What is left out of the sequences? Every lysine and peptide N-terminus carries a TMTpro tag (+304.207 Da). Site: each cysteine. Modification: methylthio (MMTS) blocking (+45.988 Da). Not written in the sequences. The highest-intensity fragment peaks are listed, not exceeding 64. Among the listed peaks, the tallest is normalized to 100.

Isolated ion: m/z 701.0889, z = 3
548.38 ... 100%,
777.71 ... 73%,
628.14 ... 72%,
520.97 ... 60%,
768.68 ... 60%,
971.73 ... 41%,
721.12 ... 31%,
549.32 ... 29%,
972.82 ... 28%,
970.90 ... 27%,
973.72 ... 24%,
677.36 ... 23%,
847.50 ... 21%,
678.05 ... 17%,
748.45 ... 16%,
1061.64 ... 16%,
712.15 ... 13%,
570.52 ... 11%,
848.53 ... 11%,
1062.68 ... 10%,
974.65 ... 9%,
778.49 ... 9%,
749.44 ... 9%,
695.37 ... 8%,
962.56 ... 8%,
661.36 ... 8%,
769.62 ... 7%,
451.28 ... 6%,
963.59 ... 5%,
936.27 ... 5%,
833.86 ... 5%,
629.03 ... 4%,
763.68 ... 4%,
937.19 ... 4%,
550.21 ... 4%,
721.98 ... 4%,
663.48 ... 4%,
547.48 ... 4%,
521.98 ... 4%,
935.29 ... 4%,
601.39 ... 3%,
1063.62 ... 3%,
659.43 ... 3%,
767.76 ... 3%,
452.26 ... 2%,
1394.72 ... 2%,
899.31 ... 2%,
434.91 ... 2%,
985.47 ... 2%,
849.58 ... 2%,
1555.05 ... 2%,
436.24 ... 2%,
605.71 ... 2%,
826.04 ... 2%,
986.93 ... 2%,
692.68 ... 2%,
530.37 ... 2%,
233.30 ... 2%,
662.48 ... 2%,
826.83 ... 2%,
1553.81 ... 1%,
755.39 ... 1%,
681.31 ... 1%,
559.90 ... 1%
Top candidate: MKGDVDVSLPK, firm, 99%
PTMs: only the fixed ones | Chemical formula: C75[13C]21H164N16[15N]6O26S | Calculated monoisotopic mass: 2100.2434 Da | Explained intensity: 71% | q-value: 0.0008 | Protein: Neuroblast differentiation-associated protein AHNAK (AHNAK, Q09666) | Position in protein: 4143-4153 | Protein's organism: Homo sapiens | Neutral mass: 2100.245 Da
Assignments: 434.91 [b2^2]; 436.24 [b1]; 451.28 [y1]; 520.97 [b4^2]; 530.37 [y2-18]; 548.38 [y2]; 549.32 [y2+i]; 570.52 [b5^2]; 628.14 [b6^2]; 661.36 [y3]; 662.48 [y3+i]; 677.36 [b7^2]; 695.37 [precursor-18^3]; 712.15 [b8-18^2]; 721.12 [b8^2]; 748.45 [y4]; 749.44 [y4+i]; 768.68 [b9-18^2]; 777.71 [b9^2]; 847.50 [y5]; 848.53 [y5+i]; 962.56 [y6]; 963.59 [y6+i]; 1061.64 [y7]; 1062.68 [y7+i]; 1553.81 [b9]

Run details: Source species: Homo sapiens. The sample: strain: neuroblastoma cell line expressing inducible ALK-BirA*; material: cells; extract: streptavidin pull-down of biotinylated proteins. Peptides were generated by digestion with trypsin. Fragmentation: CID; instrument: Orbitrap Fusion Lumos. Fragment m/z values are accurate only to about 0.5.